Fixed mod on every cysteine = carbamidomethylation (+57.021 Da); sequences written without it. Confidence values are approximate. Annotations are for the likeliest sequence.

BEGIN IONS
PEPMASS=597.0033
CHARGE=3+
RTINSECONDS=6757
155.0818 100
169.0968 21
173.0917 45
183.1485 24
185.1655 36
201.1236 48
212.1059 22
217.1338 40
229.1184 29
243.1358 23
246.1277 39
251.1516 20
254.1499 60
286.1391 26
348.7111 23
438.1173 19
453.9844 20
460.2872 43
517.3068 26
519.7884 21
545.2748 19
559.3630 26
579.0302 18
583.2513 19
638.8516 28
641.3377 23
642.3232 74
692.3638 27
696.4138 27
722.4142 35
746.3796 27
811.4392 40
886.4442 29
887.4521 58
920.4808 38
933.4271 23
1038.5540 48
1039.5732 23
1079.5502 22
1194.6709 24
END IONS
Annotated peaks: 155.0818: b(2)+ | 254.1499: b(3)+ | 286.1391: int DLG | 348.7111: y(6)++ | 460.2872: y(4)+ | 519.7884: y(9)++ | 559.3630: y(5)+ | 692.3638: b(14)-NH3++ | 696.4138: y(6)+ | 811.4392: y(7)+ | 1194.6709: y(11)+
Ranking: {"PGVIDLGVNIDHVATLR": "99%"}
Modifications: none
Explained intensity: 32%
Cleavages seen: 8 of 16
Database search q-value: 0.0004
Protein: Pyridoxine 5'-phosphate synthase (pdxJ, Q1LKN4)
Protein positions: 7-23
Protein's organism: Cupriavidus metallidurans
Neutral mass: 1787.988 Da
Peptide ends: one end was not made by the enzyme
Residues the ladder does not order: P1-G2, I4-L6, G7-V8, N9-I10, A14-R17

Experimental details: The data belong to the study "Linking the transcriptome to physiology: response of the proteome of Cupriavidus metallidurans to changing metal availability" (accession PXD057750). The sample originates from Cupriavidus metallidurans CH34. Sample details: medium: Tris-buffered mineral salt medium with sodium gluconate. Cleavage enzyme: trypsin. Which instrument and fragmentation? Orbitrap Exploris 480 and HCD.